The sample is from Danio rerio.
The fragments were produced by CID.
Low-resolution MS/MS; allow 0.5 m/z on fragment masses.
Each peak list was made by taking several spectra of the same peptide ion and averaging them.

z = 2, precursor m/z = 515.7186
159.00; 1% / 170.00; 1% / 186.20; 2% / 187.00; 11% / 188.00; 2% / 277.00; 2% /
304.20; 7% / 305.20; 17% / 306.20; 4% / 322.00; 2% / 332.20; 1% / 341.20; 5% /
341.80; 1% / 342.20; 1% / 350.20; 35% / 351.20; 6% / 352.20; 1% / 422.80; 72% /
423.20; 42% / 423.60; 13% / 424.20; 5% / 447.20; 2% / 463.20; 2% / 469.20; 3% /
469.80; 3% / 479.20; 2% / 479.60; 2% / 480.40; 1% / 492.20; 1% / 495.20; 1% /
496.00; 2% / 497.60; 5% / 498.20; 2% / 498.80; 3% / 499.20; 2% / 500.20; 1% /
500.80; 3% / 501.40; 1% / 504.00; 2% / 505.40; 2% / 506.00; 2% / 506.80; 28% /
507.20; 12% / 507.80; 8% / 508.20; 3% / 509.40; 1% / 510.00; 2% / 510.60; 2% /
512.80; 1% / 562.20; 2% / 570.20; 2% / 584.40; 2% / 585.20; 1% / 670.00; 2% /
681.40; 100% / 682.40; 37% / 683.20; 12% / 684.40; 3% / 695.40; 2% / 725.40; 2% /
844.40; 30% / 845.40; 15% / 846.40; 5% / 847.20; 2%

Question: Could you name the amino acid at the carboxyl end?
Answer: Arginine (R)

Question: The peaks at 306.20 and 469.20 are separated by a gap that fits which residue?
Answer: Spacing 163.00 -> tyrosine (Y), residue mass 163.06.

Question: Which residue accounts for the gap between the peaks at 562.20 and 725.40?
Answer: The residue mass of tyrosine (Y) is 163.06, which matches the gap of 163.20.

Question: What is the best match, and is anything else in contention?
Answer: GEYPDYMR - firm, 99%

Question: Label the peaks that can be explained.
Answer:
b2	187.00
y2	306.20
y5++	341.20
b3	350.20
b3 13C	351.20
y6++	422.80
y3	469.20
precursor-H2O++	506.80
b5	562.20
y5	681.40
y5 13C	682.40
b6	725.40
y6	844.40
y6 13C	845.40

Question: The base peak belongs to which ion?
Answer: m/z 681.40 is identified as y5, representing the last 5 residues (PDYMR), charge 1+.

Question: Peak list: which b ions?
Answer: b2, b3, b5 and b6.